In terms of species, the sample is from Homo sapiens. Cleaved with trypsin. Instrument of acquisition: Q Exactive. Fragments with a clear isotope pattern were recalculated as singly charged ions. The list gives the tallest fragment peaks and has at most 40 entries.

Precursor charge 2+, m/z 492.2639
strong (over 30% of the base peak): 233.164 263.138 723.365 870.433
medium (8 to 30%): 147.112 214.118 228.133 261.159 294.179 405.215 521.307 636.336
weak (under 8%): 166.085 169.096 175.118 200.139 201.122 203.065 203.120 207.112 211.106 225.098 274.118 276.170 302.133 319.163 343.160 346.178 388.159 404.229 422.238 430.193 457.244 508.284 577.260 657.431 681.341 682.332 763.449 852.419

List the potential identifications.
LFSDVQFK [99%]

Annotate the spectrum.
ion	m/z
y1	147.112
internal VQ-CO	200.139
internal SD	203.065
internal VQ	228.133
a2	233.164
b2	261.159
y2-H2O	276.170
y2	294.179
internal SDV	302.133
internal DVQ	343.160
y3-H2O	404.229
y3-NH3	405.215
y3	422.238
internal SDVQ	430.193
y4	521.307
y5	636.336
y6	723.365
y7-H2O	852.419
y7	870.433

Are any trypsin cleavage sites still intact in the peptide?
No missed sites.